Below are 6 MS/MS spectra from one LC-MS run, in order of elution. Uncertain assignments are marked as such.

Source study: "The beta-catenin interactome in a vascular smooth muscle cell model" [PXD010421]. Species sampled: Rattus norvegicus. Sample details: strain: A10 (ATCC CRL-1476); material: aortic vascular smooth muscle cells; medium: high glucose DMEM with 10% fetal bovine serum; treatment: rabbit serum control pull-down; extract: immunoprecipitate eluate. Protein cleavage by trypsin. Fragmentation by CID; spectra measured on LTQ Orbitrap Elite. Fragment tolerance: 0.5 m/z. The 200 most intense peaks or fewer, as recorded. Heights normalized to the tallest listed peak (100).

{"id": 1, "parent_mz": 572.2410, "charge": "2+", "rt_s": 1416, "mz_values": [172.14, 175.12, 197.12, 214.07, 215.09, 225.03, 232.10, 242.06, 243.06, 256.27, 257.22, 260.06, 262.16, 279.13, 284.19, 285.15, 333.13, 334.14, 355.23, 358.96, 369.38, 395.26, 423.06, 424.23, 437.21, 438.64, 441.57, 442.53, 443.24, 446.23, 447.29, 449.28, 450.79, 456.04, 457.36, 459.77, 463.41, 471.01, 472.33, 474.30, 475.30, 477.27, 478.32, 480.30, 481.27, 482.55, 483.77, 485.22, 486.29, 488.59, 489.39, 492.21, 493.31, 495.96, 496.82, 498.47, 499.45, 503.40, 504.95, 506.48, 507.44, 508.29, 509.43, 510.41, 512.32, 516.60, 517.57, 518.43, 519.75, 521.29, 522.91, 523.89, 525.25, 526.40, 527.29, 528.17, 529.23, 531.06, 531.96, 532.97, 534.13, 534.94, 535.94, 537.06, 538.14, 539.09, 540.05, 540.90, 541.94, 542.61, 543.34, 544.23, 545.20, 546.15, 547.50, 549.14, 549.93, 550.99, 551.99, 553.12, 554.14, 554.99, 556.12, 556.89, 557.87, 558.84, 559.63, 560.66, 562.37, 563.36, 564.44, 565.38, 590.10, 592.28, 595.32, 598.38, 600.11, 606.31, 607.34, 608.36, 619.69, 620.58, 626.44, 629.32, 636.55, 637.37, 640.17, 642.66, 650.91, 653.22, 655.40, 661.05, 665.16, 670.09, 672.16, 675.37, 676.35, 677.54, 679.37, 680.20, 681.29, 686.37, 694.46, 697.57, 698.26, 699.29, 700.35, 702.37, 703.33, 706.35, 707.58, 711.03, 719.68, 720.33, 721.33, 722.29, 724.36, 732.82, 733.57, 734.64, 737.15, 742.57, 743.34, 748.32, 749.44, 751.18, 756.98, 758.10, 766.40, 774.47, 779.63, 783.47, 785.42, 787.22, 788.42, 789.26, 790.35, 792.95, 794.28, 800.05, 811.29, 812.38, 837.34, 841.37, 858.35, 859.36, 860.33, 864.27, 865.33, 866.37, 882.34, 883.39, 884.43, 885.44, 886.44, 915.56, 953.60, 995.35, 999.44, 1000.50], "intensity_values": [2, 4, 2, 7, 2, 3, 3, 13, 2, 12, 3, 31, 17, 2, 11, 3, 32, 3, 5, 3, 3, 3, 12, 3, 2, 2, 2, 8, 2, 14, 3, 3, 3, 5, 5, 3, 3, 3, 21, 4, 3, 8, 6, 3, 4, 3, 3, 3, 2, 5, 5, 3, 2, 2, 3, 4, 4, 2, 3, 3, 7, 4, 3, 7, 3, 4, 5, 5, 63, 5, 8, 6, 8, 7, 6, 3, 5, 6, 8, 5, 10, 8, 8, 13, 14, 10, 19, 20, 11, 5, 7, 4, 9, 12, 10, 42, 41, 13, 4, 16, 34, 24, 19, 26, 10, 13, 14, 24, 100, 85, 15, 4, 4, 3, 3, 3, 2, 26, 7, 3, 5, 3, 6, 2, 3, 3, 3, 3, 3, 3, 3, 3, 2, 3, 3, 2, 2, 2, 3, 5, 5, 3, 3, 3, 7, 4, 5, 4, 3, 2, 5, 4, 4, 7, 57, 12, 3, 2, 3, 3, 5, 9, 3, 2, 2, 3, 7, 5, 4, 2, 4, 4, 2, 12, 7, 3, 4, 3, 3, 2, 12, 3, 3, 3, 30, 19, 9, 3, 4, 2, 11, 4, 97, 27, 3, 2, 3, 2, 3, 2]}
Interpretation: [Carbamidomethyl]-SDYDC[Carbamidomethyl]IASR, leaning; SD[Carbamidomethyl]YDC[Carbamidomethyl]IASR, doubtful
The fragments leave the site open.
Observed mass: 1142.467 Da
Peak annotations for the leading candidate: [(175.12, "y1"), (232.10, "a2"), (242.06, "b2-H2O"), (260.06, "b2"), (262.16, "y2"), (333.13, "y3"), (423.06, "b3"), (424.23, "b3 isotope"), (446.23, "y4"), (447.29, "y4 isotope"), (538.14, "b4"), (606.31, "y5"), (607.34, "y5 isotope"), (680.20, "b5-H2O"), (698.26, "b5"), (721.33, "y6"), (722.29, "y6 isotope"), (811.29, "b6"), (812.38, "b6 isotope"), (864.27, "b7-H2O"), (882.34, "b7"), (883.39, "b7 isotope"), (884.43, "y7"), (885.44, "y7 isotope"), (999.44, "y8")]

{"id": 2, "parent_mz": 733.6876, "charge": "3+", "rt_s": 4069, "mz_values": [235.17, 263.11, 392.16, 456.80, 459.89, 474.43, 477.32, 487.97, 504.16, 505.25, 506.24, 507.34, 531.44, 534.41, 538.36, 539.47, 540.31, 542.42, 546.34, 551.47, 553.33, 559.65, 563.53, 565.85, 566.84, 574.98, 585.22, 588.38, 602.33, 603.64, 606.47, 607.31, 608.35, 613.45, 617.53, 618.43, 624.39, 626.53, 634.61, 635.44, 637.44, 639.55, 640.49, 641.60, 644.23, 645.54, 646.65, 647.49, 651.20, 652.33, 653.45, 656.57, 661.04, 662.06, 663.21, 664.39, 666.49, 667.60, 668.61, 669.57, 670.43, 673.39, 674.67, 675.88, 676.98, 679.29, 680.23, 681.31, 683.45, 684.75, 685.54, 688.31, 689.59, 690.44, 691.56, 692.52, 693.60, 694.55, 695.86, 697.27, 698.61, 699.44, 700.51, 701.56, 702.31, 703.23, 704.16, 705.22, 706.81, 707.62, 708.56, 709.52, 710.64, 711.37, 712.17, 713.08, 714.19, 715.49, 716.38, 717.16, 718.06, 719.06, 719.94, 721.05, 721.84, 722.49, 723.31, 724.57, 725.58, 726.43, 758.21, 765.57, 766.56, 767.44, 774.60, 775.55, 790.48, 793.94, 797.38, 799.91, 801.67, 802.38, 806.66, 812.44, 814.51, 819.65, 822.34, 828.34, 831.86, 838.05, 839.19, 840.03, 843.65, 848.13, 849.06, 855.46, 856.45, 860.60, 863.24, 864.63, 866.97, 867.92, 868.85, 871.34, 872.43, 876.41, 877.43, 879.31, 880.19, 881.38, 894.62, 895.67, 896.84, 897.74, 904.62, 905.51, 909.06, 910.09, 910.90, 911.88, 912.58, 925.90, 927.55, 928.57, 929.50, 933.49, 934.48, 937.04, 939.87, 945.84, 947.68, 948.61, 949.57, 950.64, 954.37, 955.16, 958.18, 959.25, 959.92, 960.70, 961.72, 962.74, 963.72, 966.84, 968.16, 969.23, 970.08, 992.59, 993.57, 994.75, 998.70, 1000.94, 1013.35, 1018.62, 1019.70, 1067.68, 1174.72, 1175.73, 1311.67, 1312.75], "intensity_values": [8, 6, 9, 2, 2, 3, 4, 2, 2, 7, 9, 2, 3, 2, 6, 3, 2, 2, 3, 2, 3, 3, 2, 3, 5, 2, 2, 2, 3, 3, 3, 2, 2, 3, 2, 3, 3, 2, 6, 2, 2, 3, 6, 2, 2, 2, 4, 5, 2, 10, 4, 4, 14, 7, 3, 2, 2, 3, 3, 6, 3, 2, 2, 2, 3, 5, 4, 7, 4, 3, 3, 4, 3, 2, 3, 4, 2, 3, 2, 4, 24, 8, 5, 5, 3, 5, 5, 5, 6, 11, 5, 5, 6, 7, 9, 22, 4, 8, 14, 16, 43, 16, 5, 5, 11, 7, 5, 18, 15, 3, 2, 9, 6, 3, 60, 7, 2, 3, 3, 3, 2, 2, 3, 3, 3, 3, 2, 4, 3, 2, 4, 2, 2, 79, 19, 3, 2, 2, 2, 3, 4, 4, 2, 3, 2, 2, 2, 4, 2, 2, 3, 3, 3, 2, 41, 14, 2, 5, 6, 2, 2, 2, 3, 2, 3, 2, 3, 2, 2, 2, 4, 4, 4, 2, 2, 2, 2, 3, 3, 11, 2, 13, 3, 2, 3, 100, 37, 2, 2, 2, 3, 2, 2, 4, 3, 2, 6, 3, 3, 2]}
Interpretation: YVELFLNSTAGASGGAYEH[Carbamidomethyl]R, doubtful; YVELFLNSTAGASGGAYE[Carbamidomethyl]HR, doubtful
The fragments leave the site open.
Observed mass: 2198.041 Da
Peak annotations for the leading candidate: [(235.17, "a2"), (263.11, "b2"), (392.16, "b3"), (505.25, "b4"), (652.33, "b5"), (653.45, "b5 isotope"), (661.04, "y13++"), (718.06, "y14++"), (765.57, "b6 or y15-H2O++"), (774.60, "y15++"), (848.13, "y16++"), (904.62, "y17++"), (969.23, "y18++")]

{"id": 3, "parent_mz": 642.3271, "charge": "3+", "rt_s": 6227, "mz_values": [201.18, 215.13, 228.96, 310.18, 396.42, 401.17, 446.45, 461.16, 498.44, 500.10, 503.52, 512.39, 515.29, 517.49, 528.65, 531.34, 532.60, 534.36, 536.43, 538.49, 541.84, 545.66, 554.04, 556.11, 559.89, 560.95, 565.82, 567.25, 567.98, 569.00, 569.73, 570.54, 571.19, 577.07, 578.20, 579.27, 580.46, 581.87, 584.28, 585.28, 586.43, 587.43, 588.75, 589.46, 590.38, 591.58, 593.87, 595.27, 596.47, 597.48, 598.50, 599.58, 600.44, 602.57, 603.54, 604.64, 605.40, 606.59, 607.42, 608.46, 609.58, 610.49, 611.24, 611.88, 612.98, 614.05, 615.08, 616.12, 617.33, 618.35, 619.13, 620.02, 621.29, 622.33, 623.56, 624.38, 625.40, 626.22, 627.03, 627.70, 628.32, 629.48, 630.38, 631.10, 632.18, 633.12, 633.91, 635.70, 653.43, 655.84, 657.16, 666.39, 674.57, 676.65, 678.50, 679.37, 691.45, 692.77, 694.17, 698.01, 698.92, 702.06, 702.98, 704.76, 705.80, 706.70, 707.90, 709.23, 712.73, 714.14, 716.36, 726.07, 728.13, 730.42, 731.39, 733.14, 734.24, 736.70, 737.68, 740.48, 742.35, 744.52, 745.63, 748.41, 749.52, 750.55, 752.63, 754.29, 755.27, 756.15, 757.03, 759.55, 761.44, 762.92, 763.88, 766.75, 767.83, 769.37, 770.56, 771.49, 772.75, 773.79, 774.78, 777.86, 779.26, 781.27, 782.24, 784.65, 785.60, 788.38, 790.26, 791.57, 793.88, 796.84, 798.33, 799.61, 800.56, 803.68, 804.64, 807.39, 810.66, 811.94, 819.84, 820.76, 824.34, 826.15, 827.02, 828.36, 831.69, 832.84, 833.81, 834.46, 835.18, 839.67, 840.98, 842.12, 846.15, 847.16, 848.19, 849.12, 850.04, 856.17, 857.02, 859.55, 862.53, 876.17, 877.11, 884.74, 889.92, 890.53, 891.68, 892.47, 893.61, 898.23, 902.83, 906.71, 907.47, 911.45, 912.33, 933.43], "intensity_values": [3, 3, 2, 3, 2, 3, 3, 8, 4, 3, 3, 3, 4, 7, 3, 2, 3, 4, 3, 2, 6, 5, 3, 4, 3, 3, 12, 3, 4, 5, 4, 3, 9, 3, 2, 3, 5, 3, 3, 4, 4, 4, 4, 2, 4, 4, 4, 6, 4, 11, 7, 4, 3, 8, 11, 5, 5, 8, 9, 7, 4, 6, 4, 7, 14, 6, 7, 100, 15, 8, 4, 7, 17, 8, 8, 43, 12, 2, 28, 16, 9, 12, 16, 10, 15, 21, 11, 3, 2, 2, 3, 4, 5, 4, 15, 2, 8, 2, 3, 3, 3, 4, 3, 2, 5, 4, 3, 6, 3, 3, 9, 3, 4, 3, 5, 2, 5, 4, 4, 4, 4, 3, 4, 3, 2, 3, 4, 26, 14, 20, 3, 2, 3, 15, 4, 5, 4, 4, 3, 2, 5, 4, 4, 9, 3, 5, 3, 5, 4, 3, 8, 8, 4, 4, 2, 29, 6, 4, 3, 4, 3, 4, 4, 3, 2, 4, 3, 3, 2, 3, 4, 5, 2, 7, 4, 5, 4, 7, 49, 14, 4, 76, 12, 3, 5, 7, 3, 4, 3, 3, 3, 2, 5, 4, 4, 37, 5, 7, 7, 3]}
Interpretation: ITISPLQELTLYNPER with a calcium ion in place of two protons (+37.947 Da) (unlocalised), fairly confident
Observed mass: 1923.959 Da
Peak annotations: [(607.42, "b6-H2O"), (624.38, "b11++"), (678.50, "y5"), (679.37, "y5 isotope"), (756.15, "y12++"), (762.92, "b13++"), (791.57, "y6"), (799.61, "y13++"), (856.17, "y14++"), (906.71, "y15++")]

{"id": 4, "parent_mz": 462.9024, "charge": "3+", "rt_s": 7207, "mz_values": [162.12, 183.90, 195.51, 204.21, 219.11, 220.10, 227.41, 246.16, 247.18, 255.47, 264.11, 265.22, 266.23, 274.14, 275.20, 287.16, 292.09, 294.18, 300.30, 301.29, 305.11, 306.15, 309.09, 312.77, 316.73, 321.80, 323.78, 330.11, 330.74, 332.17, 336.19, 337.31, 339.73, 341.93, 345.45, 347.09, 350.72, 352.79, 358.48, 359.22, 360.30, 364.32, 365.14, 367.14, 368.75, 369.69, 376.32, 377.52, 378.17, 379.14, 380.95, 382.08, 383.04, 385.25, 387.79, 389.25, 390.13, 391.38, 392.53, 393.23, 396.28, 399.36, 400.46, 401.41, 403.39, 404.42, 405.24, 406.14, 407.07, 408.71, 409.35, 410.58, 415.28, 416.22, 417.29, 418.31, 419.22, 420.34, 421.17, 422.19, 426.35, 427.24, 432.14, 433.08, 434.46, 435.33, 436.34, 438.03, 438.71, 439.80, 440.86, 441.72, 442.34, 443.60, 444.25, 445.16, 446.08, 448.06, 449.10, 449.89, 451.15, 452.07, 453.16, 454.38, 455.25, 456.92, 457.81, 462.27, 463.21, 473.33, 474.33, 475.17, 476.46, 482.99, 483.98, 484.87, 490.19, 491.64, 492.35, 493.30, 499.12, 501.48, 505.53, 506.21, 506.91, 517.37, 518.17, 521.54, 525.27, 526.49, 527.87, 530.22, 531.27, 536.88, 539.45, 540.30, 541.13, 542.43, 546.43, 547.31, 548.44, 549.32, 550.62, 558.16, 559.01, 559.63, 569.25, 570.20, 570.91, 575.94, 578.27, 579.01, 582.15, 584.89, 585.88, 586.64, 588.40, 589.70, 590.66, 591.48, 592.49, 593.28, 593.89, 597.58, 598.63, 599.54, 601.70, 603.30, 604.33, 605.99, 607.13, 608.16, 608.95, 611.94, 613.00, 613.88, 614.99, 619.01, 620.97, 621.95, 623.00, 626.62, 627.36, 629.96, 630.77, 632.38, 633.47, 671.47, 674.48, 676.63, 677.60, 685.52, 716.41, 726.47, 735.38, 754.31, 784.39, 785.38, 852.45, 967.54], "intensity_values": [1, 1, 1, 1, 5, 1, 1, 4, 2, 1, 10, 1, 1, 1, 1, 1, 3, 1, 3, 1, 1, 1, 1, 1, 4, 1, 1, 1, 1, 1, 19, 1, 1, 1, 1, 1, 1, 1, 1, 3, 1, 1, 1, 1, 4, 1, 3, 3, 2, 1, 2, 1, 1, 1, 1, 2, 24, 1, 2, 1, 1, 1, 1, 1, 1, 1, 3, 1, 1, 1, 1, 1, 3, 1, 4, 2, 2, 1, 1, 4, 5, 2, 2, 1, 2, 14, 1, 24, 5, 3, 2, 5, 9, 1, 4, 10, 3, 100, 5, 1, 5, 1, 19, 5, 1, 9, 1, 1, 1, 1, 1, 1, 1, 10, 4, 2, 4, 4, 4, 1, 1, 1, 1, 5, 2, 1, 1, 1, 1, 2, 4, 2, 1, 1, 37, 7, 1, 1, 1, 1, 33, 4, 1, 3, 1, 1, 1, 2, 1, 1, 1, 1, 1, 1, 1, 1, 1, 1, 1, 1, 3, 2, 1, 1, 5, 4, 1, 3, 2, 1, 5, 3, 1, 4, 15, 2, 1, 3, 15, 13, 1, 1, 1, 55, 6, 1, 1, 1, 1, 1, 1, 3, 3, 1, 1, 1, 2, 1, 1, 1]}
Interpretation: no reliable match
Observed mass: 1385.685 Da

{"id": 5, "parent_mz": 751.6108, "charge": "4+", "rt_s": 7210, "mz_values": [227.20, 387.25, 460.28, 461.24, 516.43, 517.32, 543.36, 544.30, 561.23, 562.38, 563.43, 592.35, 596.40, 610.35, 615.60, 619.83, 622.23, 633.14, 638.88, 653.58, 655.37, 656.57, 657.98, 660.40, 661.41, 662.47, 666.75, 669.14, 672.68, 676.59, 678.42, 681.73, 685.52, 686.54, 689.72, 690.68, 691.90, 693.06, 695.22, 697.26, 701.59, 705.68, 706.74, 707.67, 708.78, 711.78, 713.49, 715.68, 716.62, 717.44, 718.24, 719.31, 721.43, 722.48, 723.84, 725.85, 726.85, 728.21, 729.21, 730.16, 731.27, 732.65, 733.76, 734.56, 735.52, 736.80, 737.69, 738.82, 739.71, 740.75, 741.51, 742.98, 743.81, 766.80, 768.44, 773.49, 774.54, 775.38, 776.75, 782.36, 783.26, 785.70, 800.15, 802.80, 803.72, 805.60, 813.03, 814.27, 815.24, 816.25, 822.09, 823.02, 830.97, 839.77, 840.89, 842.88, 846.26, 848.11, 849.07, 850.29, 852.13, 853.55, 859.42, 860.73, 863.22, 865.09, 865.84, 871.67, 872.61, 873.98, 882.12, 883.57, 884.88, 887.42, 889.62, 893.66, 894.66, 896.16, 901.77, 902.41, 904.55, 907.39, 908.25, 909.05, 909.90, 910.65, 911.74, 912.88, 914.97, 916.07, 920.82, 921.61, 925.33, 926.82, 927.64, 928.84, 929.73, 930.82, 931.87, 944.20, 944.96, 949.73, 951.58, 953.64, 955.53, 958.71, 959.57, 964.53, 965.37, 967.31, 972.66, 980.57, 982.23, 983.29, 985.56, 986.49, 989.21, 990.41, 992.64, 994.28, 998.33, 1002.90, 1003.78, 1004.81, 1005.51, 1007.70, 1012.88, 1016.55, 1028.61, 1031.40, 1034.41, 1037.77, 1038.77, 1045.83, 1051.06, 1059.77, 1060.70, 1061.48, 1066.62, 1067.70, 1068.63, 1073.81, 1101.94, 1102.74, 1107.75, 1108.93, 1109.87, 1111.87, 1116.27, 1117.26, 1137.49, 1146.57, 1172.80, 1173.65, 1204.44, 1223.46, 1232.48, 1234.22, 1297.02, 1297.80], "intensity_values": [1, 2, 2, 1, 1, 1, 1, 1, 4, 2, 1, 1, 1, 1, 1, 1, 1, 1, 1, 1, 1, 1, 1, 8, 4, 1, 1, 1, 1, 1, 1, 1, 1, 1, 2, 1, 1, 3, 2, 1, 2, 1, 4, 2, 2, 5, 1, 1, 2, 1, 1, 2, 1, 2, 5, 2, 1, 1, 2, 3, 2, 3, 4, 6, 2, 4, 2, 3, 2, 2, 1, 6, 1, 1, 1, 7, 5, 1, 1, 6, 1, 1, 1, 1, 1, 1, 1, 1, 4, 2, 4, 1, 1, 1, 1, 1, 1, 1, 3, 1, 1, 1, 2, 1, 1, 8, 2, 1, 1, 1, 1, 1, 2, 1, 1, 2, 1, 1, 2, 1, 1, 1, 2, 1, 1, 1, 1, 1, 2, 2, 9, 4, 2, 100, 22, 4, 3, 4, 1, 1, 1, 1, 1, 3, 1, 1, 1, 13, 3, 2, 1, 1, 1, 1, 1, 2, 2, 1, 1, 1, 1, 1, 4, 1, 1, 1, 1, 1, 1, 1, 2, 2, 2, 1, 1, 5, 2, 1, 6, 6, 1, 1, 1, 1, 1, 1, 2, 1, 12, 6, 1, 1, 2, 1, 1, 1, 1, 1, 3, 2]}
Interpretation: ILGQEGDASYLASEISTWDGVIVTPSEK with a potassium ion in place of a proton (+37.956 Da) (unlocalised), tentative
Observed mass: 3002.414 Da
Peak annotations: [(561.23, "y5"), (660.40, "y6"), (661.41, "y6 isotope"), (773.49, "y7"), (893.66, "y16++"), (920.82, "y17-NH3++"), (1066.62, "b20++"), (1116.27, "b21++")]

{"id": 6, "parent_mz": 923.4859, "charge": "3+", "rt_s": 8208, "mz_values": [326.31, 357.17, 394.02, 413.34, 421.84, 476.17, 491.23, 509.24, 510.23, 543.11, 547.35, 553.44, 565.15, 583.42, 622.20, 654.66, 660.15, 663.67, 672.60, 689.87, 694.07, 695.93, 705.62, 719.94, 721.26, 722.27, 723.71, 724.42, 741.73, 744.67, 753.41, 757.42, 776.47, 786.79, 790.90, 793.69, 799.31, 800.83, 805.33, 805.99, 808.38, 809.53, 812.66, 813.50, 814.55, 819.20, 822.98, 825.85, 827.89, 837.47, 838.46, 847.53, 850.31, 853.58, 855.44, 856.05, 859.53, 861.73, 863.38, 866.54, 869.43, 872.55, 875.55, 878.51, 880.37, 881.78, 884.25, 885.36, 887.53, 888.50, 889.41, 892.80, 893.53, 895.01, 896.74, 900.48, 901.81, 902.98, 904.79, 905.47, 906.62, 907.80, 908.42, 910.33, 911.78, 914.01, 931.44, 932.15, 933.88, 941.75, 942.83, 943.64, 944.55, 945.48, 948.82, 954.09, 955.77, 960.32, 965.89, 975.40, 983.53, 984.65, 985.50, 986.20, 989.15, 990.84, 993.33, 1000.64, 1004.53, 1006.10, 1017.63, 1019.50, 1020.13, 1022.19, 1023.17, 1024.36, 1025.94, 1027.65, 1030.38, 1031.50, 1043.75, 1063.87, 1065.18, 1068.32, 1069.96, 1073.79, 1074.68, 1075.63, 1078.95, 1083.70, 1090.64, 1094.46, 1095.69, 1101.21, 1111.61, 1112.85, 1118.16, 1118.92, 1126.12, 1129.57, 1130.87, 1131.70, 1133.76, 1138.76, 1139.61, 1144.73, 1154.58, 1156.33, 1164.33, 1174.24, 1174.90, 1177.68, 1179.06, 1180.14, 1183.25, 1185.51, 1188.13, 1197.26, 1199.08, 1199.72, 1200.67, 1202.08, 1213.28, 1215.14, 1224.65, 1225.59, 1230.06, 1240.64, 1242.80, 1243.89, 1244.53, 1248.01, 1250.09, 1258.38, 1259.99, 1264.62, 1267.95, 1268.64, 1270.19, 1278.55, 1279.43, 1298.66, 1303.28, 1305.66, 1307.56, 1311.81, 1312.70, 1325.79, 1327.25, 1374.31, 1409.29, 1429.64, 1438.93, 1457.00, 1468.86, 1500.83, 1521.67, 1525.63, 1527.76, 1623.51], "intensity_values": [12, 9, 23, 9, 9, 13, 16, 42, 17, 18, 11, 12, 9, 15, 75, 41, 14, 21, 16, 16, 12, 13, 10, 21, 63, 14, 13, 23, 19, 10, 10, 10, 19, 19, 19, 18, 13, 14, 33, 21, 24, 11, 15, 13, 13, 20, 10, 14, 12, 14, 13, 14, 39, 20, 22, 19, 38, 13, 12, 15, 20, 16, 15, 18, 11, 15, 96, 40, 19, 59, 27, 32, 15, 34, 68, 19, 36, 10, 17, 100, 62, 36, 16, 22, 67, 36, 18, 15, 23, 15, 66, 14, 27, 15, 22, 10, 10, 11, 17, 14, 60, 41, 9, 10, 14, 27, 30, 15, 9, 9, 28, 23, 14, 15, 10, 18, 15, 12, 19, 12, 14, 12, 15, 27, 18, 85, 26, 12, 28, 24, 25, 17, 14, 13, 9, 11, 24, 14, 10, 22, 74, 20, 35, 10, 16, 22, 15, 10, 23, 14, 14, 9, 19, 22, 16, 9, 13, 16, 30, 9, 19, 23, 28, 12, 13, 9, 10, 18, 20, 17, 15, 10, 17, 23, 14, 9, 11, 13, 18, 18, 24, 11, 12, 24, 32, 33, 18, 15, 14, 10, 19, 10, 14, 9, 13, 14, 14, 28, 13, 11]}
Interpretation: VILSTNIAETSITINDVVYVIDSC[Carbamidomethyl]K picked at isotope +1, fairly confident
PTMs: carbamidomethylation on C24 | Monoisotopic mass: 2766.4361 Da | Observed mass: 2767.436 Da (M+1 peak) | Residues whose order the peaks leave open: V1-L3, T5-E9, I14-V17, S23-K25
Peak annotations: [(326.31, "b3"), (394.02, "y3"), (413.34, "b4"), (509.24, "y4"), (510.23, "y4 isotope"), (622.20, "y5"), (672.60, "b13++"), (721.26, "y6"), (722.27, "y6 isotope"), (863.38, "y15++"), (884.25, "y7"), (885.36, "y7 isotope"), (892.80, "b17++"), (914.01, "y16++"), (942.83, "b18++"), (983.53, "y8"), (984.65, "y8 isotope"), (1073.79, "b20++"), (1129.57, "b11"), (1242.80, "b12"), (1243.89, "b12 isotope"), (1525.63, "y13")]